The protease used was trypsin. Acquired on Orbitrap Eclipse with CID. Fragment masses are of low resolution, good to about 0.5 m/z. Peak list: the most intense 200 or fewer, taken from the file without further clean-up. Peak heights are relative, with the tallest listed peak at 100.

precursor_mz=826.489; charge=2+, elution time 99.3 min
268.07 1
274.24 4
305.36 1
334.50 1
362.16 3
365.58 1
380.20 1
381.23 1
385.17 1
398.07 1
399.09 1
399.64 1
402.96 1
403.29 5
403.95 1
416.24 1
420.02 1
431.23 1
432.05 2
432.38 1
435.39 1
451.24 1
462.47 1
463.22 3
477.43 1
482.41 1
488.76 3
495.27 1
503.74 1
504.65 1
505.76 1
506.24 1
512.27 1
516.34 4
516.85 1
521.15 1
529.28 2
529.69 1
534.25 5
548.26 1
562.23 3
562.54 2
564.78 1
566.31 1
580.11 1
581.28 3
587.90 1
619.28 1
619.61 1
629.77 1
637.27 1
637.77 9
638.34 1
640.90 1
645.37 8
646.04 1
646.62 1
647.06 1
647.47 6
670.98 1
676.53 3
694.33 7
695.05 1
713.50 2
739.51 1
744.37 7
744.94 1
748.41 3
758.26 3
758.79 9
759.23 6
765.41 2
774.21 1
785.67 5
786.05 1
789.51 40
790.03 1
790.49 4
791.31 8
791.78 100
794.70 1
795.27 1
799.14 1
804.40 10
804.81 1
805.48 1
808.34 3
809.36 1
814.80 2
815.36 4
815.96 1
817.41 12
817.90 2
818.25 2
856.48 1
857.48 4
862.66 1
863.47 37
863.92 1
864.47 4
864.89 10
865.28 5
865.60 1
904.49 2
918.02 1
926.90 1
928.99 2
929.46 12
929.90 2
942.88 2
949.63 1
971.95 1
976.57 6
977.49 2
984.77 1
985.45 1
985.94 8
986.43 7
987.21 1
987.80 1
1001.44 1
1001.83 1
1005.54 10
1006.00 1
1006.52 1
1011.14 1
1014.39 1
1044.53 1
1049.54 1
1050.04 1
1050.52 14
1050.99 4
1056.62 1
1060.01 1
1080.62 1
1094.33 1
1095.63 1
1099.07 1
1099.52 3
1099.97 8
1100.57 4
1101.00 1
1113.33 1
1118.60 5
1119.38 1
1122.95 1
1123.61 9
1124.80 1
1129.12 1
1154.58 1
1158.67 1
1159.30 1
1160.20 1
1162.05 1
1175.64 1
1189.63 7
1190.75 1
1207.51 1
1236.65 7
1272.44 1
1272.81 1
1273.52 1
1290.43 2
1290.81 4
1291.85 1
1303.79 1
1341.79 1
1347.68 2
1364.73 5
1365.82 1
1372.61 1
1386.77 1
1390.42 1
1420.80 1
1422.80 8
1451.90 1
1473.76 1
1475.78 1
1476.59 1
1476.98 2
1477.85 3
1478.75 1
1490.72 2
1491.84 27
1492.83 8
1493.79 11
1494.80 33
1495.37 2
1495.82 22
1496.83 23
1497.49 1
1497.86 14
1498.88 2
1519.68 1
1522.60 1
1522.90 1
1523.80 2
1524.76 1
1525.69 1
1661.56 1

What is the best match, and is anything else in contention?
(+304.21)-GTALTDLFLQIR 99%

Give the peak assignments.
676.53 y5, 789.51 y6 +L, 904.49 y7 +D, 1005.54 y8 +T, 1118.60 y9 +L, 1189.63 y10 +A, 1290.81 y11 +T, 362.16 b1 +(+304.21)-G, 463.22 b2 +T, 534.25 b3 +A, 647.47 b4 +L, 748.41 b5 +T, 863.47 b6 +D, 976.57 b7 +L, 1123.61 b8 +F, 1236.65 b9 +L, 1364.73 b10 +Q, 1477.85 b11 +I, 1100.57 y9-H2O, 516.34 b3-H2O, 1347.68 b10-NH3, 817.41 parent-H2O 2+, 977.49 b7 isotope, 1124.80 b8 isotope, 1190.75 y10 isotope, 1291.85 y11 isotope, 1365.82 b10 isotope, 1478.75 b11 isotope